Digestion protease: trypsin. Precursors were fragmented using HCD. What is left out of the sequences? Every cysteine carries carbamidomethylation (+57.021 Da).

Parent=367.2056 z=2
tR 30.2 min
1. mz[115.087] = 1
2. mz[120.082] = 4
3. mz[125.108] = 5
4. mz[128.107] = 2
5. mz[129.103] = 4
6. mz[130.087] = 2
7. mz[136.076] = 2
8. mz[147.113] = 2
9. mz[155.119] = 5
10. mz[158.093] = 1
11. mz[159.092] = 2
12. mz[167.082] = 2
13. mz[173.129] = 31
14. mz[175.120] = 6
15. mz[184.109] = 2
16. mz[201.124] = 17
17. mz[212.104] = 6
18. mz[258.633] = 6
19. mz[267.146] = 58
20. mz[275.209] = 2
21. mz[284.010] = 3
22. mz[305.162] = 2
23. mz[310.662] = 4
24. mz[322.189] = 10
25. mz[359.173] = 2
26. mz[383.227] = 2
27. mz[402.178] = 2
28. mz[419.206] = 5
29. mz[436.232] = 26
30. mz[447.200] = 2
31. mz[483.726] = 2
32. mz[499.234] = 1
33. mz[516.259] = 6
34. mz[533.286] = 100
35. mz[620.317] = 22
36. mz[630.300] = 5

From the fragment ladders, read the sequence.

A neutral mass of 732.397 Da follows from the precursor at m/z 367.2056 with charge 2+.

Here is the y series, read from the C-terminus and starting from water plus a proton (19.018):
y1 175.120: +156.102 = R
y2 322.189: +147.069 = F
y3 436.232: +114.043 = N
y4 533.286: +97.054 = P
y5 620.317: +87.031 = S
The whole peptide (MH+) lies 113.09 above the last y ion, matching L/I

Answer: the peptide is LSPNFR, with calculated mass 732.392 Da. The ladders do not distinguish L from I.

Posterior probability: 0.99
Fragment assignments:
| m/z | ion |
|---|---|
| 120.082 | imm F |
| 158.093 | y_1-NH3 |
| 173.129 | a_2 |
| 175.120 | y_1 |
| 184.109 | int(PN-CO) |
| 201.124 | b_2 |
| 212.104 | int(PN) |
| 258.633 | y_4-NH3^2+ |
| 267.146 | y_4^2+ |
| 305.162 | y_2-NH3 |
| 310.662 | y_5^2+ |
| 322.189 | y_2 |
| 359.173 | int(PNF) |
| 419.206 | y_3-NH3 |
| 436.232 | y_3 |
| 516.259 | y_4-NH3 |
| 533.286 | y_4 |
| 620.317 | y_5 |